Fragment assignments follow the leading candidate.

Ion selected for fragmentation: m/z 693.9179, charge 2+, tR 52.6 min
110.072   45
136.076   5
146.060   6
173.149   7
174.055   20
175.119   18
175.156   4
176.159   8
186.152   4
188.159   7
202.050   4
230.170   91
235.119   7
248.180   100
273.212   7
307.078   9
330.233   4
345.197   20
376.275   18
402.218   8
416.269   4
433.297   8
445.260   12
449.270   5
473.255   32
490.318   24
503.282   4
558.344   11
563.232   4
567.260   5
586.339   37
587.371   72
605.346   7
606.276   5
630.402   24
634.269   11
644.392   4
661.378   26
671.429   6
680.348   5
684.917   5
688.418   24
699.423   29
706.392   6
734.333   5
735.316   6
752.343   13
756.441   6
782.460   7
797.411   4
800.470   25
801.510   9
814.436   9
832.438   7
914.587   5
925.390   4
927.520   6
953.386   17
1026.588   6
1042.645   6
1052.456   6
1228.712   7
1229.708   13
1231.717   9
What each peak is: 376.275 y1, 433.297 y2, 490.318 y3, 587.371 y4, 688.418 y5, 801.510 y6, 914.587 y7, 1042.645 y9, 345.197 b1, 402.218 b2, 473.255 b3, 586.339 b4, 699.423 b5, 800.470 b6, 416.269 y2-17, 782.460 b6-18, 445.260 a3, 558.344 a4, 671.429 a5, 684.917 precursor-18^2, 230.170 intact tag
Match: [TMT6plex]-DGALLTPGGK[TMT6plex] - 99%
Mods: a TMT 6/10/11-plex tag on the N-terminus and a TMT 6/10/11-plex tag on K10 | Chemical formula: C56[13C]8H109N13[15N]2O18 | Theoretical neutral mass: 1385.8284 Da | Matched intensity: 48% | Bond coverage: 9 of 9 | Order not shown by the fragments: none

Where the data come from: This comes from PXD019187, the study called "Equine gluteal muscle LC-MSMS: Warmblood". The sample analysed here came from Equus caballus. The sample: strain: Warmblood; material: gluteus medius muscle; mixed groups: myofibrillar myopathy and control horses in one TMT10 set; extract: RIPA buffer protein extract, tryptic peptides. The sample was digested using trypsin. Acquisition instrument: Q Exactive HF.